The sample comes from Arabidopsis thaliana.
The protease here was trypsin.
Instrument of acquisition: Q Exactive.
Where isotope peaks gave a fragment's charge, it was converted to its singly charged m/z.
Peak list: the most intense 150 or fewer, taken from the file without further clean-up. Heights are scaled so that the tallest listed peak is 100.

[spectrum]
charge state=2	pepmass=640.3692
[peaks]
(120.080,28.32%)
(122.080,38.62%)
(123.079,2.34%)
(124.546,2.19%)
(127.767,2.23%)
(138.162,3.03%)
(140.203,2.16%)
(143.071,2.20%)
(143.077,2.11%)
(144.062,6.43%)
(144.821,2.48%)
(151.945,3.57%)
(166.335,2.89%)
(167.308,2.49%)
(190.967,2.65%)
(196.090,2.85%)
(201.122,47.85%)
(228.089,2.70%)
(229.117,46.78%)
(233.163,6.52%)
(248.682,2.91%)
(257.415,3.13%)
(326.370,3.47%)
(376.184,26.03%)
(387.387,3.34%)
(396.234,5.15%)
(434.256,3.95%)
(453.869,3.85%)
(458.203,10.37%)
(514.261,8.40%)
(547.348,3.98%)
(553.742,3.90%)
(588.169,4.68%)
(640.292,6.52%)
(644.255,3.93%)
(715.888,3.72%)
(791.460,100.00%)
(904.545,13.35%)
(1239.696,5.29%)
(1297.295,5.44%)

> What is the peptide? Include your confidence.
DLFLPFISSLK
Conf.: 99%

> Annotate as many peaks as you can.
- imm F, 120.080
- a2, 201.122
- b2, 229.117
- b3, 376.184
- y7 2+, 396.234
- y4, 434.256
- y7, 791.460
- y8, 904.545

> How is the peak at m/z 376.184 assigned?
The signal at m/z 376.184 corresponds to b3, namely the first 3 residues (DLF), charge 1+.

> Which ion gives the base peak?
mz=791.460; ion=y7; description=the last 7 residues (PFISSLK), charge 1+

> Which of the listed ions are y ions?
y4, y7 and y8.

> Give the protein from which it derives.
(thale cress) hypothetical protein (AXX17_At4g34950, A0A178UYG0), residues 280 to 290.